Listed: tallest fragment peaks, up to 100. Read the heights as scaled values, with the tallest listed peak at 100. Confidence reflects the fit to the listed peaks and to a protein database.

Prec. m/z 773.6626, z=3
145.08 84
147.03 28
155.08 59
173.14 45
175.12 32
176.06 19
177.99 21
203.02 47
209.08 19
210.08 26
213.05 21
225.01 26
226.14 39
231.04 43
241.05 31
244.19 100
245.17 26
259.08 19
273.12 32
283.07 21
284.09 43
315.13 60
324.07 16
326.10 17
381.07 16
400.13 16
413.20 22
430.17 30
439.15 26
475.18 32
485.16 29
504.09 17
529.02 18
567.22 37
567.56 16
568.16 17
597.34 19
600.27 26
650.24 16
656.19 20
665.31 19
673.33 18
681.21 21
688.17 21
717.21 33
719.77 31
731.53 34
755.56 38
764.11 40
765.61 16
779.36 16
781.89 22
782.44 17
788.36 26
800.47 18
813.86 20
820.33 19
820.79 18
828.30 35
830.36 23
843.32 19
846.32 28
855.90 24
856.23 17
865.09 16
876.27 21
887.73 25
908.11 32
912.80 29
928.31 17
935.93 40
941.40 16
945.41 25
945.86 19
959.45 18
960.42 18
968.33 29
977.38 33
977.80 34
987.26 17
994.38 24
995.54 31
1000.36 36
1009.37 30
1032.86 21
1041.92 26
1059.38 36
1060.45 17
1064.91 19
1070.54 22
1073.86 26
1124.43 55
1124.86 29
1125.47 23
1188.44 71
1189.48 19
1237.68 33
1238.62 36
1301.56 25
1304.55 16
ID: ATEEDFTSHIESEEM(+15.99)HDAPK
Conf.: 99%
Theoretical neutral mass: 2317.9645 Da; Explained intensity: 35%; Bond coverage: 14 of 19; Neutral mass: 2317.966 Da
Marked peaks: 244.19 y2 | 145.08 a2 | 1188.44 y10 | 315.13 y3 | 155.08 b2-H2O | 1124.43 y19^2+ | 173.14 b2 | 284.09 b3-H2O or y5^2+ | 226.14 y2-H2O | 567.22 y5 | 1000.36 b9-H2O or y17-H2O^2+ | 1059.38 y9 | 719.77 y12^2+ | 430.17 y4 | 1009.37 y17^2+ | 147.03 y1 | 1073.86 y18^2+ | 1301.56 y11 | 413.20 y4-NH3 or b4-H2O | 813.86 y14^2+ | 843.32 y7 | 945.86 b16^2+ | 665.31 b12-H2O^2+ or a6 | 1189.48 y10 M+1 | 1060.45 y9 M+1

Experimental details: Proteolytic enzyme: trypsin. Precursors were fragmented using HCD. Expect fragment mass errors of up to 0.5 m/z.